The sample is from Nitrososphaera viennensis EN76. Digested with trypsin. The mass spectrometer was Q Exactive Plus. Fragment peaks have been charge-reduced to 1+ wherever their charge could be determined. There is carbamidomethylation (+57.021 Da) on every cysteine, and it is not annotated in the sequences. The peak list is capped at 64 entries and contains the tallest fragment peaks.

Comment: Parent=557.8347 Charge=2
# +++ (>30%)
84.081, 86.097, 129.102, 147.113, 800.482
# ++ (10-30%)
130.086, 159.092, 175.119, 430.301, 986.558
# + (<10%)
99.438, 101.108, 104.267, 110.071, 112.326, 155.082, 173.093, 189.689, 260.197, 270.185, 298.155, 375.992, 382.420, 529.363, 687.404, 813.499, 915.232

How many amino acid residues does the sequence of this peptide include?
9 residues.

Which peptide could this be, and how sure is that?
1) KWIQELGLK (99%)

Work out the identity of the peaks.
imm K-NH3 at 84.08; y1-H2O at 129.10; imm L/I at 86.10; y1 at 147.11; y7 at 800.48; y1-NH3 at 130.09; y8 at 986.56; y4 at 430.30; imm W at 159.09; y6 at 687.40; y2 at 260.20; b2-NH3 at 298.16; a1 at 101.11

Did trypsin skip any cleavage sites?
The peptide has 1, after K1.